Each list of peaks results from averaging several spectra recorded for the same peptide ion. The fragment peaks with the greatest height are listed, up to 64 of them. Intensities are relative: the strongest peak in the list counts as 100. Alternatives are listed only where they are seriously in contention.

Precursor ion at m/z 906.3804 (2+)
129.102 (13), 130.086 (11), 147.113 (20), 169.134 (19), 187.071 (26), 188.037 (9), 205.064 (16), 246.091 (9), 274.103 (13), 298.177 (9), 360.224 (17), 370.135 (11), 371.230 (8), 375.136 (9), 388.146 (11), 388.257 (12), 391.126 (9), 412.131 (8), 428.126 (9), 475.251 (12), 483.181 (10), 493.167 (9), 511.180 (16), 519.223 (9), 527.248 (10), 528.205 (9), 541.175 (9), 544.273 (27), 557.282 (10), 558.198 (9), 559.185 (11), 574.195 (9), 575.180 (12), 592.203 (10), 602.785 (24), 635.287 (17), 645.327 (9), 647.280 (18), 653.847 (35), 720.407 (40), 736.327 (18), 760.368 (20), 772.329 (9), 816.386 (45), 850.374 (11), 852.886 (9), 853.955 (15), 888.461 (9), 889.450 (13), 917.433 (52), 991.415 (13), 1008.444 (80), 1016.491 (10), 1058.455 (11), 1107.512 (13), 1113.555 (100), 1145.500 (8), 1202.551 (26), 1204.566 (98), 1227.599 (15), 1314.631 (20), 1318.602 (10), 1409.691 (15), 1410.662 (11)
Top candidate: G(+15.99)MGE(+15.99)SNPVTGNTC(+57.02)DNVK (0.99)
PTMs: oxidation on G1, oxidation on E4 and carbamidomethylation on C13; Calculated monoisotopic mass: 1810.7462 Da; Explained intensity: 32%; Protein's organism: Escherichia coli; Order taken from the database: G1-M2, G3-S5, T9-G10, N15-V16
Identified fragments: y_1-H2O at 129.102 | y_1-NH3 at 130.086 | y_1 at 147.113 | b_2 at 205.064 | internal-PVT at 298.177 | y_3 at 360.224 | y_4 at 475.251 | y_11++ at 602.785 | y_5 at 635.287 | y_6 at 736.327 | y_7 at 850.374 | y_9-NH3 at 991.415 | y_9 at 1008.444 | y_10 at 1107.512 | y_11 at 1204.566 | y_12 at 1318.602

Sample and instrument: The sample comes from Escherichia coli. The technique used to fragment the peptides was HCD.